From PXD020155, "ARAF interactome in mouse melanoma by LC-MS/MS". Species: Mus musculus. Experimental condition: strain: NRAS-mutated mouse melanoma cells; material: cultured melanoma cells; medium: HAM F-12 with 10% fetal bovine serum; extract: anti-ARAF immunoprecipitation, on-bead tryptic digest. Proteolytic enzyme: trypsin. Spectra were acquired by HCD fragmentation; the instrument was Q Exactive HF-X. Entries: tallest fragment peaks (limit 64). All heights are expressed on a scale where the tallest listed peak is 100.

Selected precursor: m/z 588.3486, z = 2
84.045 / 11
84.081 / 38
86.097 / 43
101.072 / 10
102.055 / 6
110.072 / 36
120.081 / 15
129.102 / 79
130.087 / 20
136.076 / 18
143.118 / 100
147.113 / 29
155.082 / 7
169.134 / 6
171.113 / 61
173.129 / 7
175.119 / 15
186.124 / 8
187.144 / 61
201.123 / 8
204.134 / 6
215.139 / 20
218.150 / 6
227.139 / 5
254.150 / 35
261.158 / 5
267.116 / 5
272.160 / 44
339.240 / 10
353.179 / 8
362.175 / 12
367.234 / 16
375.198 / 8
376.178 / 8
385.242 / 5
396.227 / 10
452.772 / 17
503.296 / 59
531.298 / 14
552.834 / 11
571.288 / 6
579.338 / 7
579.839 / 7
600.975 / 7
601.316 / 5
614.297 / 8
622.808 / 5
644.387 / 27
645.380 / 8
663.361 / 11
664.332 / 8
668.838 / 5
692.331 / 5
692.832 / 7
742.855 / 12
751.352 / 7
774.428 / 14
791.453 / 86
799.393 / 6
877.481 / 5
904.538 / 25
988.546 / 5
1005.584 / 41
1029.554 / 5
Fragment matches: y1 +K 147.113, y2 +N 261.158, y4 +GG 375.198, y5 +R 531.298, y6 +I 644.387, y7 +F 791.453, y7²⁺ 396.227, y8 +I 904.538, y8²⁺ 452.772, y9 +T 1005.584, y9²⁺ 503.296, y10²⁺ +V 552.834, b2 +AV 171.113, b3 +T 272.160, b4 +I 385.242, y1-H2O 129.102, y1-NH3 130.087, y7-NH3 774.428, b3-H2O 254.150, b4-H2O 367.234, a2 143.118, precursor-H2O²⁺ 579.338, precursor-NH3²⁺ 579.839, VT-CO internal 173.129, TI-CO internal 187.144, VT internal 201.123, TI internal 215.139, immonium K-NH3 84.081, immonium L/I 86.097, immonium F 120.081
Best hit: AVTIFIRGGNK (prob. 99%)
Modifications: none
Chemical formula: C53H90N16O14
Monoisotopic mass: 1174.6822 Da
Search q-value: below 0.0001
Protein: T-complex protein 1 subunit epsilon (Cct5, P80316)
Protein's organism: Mus musculus
Measured neutral mass: 1174.683 Da